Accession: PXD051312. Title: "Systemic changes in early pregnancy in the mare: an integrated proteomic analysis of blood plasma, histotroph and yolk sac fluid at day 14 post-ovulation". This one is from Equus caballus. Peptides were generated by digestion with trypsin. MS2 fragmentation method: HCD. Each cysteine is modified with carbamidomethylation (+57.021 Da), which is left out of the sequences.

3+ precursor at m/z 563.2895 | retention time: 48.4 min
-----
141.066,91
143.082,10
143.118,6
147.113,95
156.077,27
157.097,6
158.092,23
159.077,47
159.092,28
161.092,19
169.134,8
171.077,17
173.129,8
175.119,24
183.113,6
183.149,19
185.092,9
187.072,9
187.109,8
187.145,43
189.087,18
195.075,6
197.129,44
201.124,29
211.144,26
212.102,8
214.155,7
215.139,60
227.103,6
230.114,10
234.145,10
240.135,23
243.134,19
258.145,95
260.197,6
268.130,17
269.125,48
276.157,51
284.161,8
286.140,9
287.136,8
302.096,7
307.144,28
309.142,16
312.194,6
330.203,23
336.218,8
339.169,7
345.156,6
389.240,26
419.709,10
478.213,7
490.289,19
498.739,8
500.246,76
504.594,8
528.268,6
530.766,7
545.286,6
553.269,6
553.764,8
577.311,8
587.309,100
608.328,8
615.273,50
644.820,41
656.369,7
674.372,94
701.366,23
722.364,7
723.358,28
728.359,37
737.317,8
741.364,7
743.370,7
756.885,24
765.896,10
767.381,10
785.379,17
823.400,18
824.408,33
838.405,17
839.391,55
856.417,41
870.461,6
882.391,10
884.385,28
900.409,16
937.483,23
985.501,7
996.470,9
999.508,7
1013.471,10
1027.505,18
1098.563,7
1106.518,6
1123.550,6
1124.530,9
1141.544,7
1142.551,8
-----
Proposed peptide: GTQIDLRDDPSTIEK [near certain]
Elemental formula: C70H118N20O28
Monoisotopic mass: 1686.8424 Da
Precursor mass error: +2.5 ppm
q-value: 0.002
Measured neutral mass: 1686.847 Da
Fragment assignments: b2-18 141.066; y1 147.113; b2 159.077; y2-18 258.145; internal PST-18 268.130; b3-18 269.125; y2 276.157; internal PST 286.140; b3 287.136; y3 389.240; y4 490.289; b9-18^2 498.739; internal DLRD 500.246; internal PSTIE 528.268; y9^2 530.766; y10^2 587.309; y11^2 644.820; y6 674.372; y12^2 701.366; y13-17^2 756.885; b9-18 996.470